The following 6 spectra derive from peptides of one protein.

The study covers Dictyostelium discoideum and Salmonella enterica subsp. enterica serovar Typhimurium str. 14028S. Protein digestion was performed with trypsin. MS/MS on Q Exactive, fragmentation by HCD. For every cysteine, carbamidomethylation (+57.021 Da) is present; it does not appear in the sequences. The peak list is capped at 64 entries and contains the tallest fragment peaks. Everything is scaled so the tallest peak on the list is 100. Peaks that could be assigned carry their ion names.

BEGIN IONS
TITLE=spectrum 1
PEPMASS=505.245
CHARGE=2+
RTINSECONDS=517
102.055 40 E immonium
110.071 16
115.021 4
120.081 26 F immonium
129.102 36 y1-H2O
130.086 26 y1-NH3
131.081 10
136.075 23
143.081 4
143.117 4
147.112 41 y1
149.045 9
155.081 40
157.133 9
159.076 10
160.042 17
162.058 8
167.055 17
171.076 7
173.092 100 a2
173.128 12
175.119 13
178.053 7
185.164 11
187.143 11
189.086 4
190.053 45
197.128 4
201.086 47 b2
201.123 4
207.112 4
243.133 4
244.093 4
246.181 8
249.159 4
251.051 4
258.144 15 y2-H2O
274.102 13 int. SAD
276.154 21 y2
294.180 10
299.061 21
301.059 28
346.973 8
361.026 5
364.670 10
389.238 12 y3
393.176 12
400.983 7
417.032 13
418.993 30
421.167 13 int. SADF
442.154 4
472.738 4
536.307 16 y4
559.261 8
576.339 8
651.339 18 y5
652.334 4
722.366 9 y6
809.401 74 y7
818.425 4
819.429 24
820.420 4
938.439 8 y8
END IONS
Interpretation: AESADFIEK
Reliability: secure
Not ruled out: nothing close

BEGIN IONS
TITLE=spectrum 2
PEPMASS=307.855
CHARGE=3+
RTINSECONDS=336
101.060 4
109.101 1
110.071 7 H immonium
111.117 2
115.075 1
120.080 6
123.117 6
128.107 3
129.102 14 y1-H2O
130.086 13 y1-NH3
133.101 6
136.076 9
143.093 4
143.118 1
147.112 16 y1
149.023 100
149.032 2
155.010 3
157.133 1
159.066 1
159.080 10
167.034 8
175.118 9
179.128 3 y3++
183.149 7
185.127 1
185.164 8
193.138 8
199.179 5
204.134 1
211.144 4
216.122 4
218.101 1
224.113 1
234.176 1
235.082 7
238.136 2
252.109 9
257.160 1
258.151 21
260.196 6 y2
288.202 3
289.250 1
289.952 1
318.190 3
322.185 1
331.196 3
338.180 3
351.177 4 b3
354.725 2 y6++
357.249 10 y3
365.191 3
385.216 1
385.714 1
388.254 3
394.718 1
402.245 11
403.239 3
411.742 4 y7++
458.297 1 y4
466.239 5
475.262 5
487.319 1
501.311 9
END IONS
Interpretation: VNHLTPLK
Reliability: secure
Not ruled out: nothing close

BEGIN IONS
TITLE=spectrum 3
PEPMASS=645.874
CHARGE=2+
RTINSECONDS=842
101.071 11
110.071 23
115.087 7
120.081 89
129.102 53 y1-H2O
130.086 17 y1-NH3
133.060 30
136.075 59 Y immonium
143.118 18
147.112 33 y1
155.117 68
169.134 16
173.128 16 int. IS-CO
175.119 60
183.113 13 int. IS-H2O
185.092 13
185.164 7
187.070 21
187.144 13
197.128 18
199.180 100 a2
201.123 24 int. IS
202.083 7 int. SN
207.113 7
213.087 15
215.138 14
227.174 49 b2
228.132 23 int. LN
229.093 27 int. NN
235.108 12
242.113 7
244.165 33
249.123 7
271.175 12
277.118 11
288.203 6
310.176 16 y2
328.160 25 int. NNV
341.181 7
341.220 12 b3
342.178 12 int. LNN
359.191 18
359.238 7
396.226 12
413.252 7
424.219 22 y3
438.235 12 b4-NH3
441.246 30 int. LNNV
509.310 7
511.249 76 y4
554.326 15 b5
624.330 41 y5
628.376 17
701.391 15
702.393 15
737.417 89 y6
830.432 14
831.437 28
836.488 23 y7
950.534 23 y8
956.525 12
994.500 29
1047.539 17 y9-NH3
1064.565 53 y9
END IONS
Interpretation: ILNNVLISNYK
Reliability: secure
Not ruled out: nothing close

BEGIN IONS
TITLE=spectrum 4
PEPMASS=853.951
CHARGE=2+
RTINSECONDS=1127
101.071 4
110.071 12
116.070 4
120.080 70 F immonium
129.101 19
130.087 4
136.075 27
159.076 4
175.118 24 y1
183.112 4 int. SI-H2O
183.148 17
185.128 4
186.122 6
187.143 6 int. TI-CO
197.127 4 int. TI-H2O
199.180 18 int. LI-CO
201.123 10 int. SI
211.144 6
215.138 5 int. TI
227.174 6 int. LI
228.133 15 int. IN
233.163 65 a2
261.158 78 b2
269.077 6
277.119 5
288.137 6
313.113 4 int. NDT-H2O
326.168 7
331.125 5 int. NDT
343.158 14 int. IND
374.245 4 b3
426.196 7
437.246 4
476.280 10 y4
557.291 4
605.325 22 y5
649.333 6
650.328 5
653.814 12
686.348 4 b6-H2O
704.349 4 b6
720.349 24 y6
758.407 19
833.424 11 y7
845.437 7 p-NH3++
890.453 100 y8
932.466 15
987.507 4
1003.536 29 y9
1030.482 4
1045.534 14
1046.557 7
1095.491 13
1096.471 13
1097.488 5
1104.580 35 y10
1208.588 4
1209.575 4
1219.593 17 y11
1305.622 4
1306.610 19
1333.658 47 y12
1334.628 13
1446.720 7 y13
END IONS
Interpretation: FLINDTIGLDETSIR
Reliability: secure
Not ruled out: nothing close

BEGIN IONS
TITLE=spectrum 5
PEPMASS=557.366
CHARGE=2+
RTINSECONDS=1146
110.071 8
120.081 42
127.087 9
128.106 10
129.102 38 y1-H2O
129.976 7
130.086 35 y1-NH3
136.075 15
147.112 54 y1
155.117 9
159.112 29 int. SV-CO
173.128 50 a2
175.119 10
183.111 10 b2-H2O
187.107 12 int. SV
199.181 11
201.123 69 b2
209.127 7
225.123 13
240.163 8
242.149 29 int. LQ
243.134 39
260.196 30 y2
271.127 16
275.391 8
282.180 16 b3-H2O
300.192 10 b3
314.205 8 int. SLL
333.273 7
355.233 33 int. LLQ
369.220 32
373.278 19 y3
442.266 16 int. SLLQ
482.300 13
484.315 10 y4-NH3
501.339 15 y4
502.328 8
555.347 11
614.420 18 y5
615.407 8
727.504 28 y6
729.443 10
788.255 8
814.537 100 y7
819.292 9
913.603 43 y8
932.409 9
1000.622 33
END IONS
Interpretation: LSVSLLQIIK
Reliability: secure
Not ruled out: nothing close

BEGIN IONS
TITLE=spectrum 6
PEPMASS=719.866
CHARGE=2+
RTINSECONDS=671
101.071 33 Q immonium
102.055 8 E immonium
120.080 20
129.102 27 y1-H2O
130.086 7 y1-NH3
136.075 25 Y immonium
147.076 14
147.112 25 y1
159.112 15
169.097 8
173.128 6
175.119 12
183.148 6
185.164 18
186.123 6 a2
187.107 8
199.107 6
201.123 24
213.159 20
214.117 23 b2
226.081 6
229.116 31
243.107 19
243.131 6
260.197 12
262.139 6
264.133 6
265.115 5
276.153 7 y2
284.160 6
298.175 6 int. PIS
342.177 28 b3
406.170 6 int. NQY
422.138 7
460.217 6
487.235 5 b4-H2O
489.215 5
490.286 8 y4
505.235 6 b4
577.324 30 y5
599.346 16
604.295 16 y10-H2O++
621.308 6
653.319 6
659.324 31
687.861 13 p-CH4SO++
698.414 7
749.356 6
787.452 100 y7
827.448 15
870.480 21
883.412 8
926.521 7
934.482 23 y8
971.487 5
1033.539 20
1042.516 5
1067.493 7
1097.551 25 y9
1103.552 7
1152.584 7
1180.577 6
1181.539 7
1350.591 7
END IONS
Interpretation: VNQYM[Oxidation]PISTLEK
Reliability: secure
Not ruled out: nothing close

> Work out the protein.
Cullin-5 (culE, Q54XF7, Dictyostelium discoideum).

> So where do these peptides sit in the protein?
LSVSLLQIIK (151-160), AESADFIEK (211-219), VNQYMPISTLEK (240-251), ILNNVLISNYK (255-265), VNHLTPLK (294-301), FLINDTIGLDETSIR (594-608).

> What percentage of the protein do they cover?
The coverage comes to 65 of 750 residues, or 9%.